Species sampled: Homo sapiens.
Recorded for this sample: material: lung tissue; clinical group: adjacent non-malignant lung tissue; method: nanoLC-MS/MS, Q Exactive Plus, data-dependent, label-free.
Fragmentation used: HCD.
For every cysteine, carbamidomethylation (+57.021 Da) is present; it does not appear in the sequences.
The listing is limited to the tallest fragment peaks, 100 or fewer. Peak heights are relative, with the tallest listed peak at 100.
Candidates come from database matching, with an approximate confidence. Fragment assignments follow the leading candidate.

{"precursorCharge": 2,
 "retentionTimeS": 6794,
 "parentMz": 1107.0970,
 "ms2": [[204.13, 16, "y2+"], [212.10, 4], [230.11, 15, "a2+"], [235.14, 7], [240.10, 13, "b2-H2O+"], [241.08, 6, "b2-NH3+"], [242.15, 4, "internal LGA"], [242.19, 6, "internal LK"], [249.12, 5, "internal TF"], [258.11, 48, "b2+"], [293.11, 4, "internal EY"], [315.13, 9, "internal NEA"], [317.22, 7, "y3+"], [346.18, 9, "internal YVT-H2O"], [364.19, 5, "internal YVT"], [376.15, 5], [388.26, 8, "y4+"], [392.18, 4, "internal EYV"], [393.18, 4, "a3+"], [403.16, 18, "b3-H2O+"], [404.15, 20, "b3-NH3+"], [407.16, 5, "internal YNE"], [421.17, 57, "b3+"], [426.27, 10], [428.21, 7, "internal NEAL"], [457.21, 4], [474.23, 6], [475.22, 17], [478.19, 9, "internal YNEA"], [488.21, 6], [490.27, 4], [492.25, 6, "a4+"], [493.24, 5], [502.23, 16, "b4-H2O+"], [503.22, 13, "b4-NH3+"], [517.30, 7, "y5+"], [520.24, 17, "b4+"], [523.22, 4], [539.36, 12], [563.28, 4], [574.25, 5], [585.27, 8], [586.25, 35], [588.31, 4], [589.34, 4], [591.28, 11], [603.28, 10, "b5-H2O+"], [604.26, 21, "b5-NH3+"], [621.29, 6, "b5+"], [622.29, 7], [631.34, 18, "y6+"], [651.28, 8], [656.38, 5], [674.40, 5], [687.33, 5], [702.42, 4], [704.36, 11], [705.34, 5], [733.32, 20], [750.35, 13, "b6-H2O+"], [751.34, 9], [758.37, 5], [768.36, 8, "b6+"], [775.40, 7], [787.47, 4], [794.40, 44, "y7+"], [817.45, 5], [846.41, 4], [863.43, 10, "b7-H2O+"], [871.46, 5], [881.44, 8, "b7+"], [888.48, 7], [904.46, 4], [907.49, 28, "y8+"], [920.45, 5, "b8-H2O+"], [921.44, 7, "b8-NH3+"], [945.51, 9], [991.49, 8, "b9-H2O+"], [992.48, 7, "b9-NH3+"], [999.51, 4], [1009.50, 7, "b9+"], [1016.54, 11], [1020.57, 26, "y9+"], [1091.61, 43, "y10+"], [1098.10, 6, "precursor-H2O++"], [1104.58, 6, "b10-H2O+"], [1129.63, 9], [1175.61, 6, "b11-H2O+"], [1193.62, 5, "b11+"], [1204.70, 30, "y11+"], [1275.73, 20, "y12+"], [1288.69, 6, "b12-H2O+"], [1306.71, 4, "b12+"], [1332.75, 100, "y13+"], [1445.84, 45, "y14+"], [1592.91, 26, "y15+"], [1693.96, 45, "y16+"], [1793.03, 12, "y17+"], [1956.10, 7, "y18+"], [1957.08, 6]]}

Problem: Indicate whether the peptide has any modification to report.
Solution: None to report.

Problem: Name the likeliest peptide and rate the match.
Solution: {"QEYVTFLGALALIYNEALKG": "almost certain"}

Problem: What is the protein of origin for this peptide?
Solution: Protein S100-A6 (S100A6, P06703), residues 71 to 90.